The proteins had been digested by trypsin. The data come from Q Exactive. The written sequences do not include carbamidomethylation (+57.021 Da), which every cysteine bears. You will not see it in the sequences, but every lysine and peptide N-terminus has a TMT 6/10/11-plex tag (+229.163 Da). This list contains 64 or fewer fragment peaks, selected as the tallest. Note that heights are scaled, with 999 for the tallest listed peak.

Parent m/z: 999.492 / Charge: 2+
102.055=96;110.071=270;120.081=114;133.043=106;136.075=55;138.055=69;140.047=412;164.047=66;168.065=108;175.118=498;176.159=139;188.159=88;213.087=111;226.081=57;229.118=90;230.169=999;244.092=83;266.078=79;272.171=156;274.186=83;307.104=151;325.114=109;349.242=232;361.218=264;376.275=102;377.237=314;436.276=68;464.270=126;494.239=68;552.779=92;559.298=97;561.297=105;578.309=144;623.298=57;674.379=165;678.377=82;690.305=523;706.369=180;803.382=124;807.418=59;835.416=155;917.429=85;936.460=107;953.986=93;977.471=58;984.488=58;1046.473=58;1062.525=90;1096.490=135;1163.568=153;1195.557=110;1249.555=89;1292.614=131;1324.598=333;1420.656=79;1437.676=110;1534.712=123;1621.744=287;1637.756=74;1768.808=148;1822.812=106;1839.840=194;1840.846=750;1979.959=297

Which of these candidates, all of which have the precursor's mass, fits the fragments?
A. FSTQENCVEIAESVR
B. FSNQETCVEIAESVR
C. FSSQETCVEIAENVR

It is B, FSNQETCVEIAESVR. Matches among the b and y ions: 16 for A, 22 for B and 6 for C.

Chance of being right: 0.99
Marked peaks:
230.169,whole tag
175.118,y1
1324.598,b9
377.237,b1
1621.744,y14
361.218,y3
349.242,a1
706.369,b4
674.379,y6
835.416,b5
1163.568,y10
578.309,b3
1096.490,b7
1292.614,y11
464.270,b2
1534.712,y13
120.081,imm(F)
1437.676,b10
1195.557,b8
936.460,b6
133.043,imm(C(cam))
561.297,y5
102.055,imm(E)
1062.525,y9
274.186,y2
678.377,a4
1420.656,y12
1637.756,b12
436.276,a2
807.418,a5